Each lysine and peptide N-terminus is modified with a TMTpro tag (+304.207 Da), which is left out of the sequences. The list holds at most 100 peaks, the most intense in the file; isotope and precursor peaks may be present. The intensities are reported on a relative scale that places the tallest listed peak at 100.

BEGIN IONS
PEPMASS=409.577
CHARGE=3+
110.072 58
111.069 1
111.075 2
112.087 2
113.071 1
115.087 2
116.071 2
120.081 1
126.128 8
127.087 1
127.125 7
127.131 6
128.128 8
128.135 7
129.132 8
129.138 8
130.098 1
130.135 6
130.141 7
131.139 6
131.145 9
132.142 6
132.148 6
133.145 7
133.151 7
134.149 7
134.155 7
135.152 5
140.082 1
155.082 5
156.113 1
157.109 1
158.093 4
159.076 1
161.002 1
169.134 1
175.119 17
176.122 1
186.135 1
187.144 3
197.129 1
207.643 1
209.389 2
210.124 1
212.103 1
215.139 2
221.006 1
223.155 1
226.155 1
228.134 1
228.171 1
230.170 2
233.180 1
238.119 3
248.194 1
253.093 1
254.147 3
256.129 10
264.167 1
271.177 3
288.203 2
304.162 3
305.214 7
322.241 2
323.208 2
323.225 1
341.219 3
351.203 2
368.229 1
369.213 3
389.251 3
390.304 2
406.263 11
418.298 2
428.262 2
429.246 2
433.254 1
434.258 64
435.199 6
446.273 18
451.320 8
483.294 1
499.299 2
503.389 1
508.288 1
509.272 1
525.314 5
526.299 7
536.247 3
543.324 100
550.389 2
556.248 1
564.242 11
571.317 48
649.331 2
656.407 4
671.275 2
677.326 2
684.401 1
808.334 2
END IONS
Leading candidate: EHIPGTLR
Estimated probability: 99%
Modifications: only the fixed ones
Monoisotopic mass: 1225.7104 Da
Share of listed intensity explained: 84%
Bonds covered: 7 of 7
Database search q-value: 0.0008
Protein: Pyruvate dehydrogenase protein X component, mitochondrial (PDHX, O00330)
Neutral mass: 1225.709 Da
Ions assigned: 110.072 -> imm. H, 111.075 -> imm. H M+1, 112.087 -> imm. R-NH3, 126.128 -> reporter ion, 127.087 -> int PG-CO, 127.125 -> reporter ion, 127.131 -> reporter ion, 128.128 -> reporter ion, 128.135 -> reporter ion, 129.132 -> reporter ion, 129.138 -> reporter ion, 130.135 -> reporter ion, 130.141 -> reporter ion, 131.139 -> reporter ion, 131.145 -> reporter ion, 132.142 -> reporter ion, 132.148 -> reporter ion, 133.145 -> reporter ion, 133.151 -> reporter ion, 134.149 -> reporter ion, 134.155 -> reporter ion, 135.152 -> reporter ion, 155.082 -> int PG, 157.109 -> y1-H2O, 158.093 -> y1-NH3, 159.076 -> int GT, 175.119 -> y1, 176.122 -> y1 M+1, 187.144 -> int TL-CO, 197.129 -> int TL-H2O, 215.139 -> int TL, 238.119 -> int PGT-H2O, 256.129 -> int PGT, 271.177 -> y2-NH3, 288.203 -> y2, 305.214 -> intact tag, 369.213 -> int IPGT, 389.251 -> y3, 406.263 -> a1, 428.262 -> y4-H2O, 429.246 -> y4-NH3, 434.258 -> b1, 446.273 -> y4, 525.314 -> y5-H2O, 526.299 -> y5-NH3, 543.324 -> y5, 571.317 -> b2, 656.407 -> y6, 684.401 -> b3

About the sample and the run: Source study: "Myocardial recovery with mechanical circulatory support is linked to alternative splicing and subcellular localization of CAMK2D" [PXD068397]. The biological material was derived from Homo sapiens. The protein sample was treated with trypsin for digestion. MS used: Q Exactive HF-X. Processing: isotope clusters collapsed and converted to charge 1; other peaks left as measured.